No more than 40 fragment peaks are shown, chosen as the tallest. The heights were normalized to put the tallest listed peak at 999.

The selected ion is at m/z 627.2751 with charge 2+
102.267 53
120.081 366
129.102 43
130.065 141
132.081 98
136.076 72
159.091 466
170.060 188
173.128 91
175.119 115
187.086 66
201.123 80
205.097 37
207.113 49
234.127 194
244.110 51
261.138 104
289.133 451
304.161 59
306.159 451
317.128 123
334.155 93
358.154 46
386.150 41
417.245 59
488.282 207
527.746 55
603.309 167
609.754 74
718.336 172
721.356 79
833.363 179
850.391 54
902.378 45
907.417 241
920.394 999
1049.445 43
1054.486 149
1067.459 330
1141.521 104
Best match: WFSDDDALER 99%
Mods: none | Elemental formula: C55H76N14O20 | Monoisotopic mass: 1252.5360 Da | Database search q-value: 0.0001 | Protein: Zeaxanthin epoxidase, chloroplastic (AXG93_2381s1240, A0A176VND1)
Labelled peaks:
Imm-F: 120.081
Imm-W: 159.091
y1: 175.119
y2: 304.161
a2: 306.159
b2: 334.155
y3: 417.245
y4: 488.282
y5: 603.309
y6: 718.336
y7: 833.363
y8-H2O: 902.378
y8: 920.394
y9-H2O: 1049.445
y9: 1067.459
Probably co-isolated: LSFGESQMLDK [z=2] - b2 201.123, y6 721.356, y7 850.391, y8 907.417, y9 1054.486, y10 1141.521

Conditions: The sample is from Marchantia polymorpha. The sample: run type: fraction series; material: thallus with rhizoids; pooled conditions: Tak-1, Tak-2, Mpfer-1, Mpmri-1; extract: strong cation exchange fractionation; fraction: SCX fraction 7. Digestion protease: trypsin. Run on Q Exactive Plus, fragmented with HCD.